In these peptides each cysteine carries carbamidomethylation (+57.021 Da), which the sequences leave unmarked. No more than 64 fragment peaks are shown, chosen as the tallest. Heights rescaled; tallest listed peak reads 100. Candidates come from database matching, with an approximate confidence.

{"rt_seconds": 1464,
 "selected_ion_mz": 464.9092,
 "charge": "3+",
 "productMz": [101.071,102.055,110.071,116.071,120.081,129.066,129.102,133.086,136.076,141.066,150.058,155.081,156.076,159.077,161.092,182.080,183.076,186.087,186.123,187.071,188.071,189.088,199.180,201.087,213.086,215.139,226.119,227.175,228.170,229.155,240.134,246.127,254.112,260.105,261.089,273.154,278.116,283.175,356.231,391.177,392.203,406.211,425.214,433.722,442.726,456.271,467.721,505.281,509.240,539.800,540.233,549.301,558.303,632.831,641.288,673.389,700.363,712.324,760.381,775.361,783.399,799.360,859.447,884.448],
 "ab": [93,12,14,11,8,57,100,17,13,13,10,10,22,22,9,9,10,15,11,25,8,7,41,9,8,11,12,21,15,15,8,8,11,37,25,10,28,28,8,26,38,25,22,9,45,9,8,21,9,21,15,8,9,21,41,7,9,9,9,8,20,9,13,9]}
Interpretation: GAGESGKSTIVKQM (0.99)
Calculated mass: 1391.7079 Da; Error: -1.5 ppm; Matched intensity: 34%; Bond coverage: 8 of 13; Neutral mass: 1391.706 Da; Peptide ends: one end was not made by the enzyme; Order taken from the database: G1-A2, S5-T9
Annotated peaks: a2 at 101.071; b2 at 129.066; y2-H2O at 260.105; y2 at 278.116; y2-NH3 at 261.089; y3 at 406.211; y10 2+ at 539.800; y4 at 505.281; y12 2+ at 632.831; b3 at 186.087; imm E at 102.055; internal-SGK at 273.154; y1 at 150.058; b12 2+ at 558.303; b12-H2O 2+ at 549.301; internal-VKQ at 356.231; b9 at 775.361

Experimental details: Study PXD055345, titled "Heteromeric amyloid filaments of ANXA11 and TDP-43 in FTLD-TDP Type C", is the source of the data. organism=Homo sapiens. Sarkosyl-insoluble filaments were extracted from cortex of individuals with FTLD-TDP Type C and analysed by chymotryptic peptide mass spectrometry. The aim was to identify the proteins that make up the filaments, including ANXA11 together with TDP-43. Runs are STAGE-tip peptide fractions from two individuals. Sample details: material: prefrontal cortex, sarkosyl-insoluble filament extract; clinical group: FTLD-TDP type C; extract: sarkosyl-insoluble, chymotrypsin digest; fraction: 1. Protease for the digest: chymotrypsin. Mass spectrometer: Q Exactive Plus. Fragmentation method: HCD.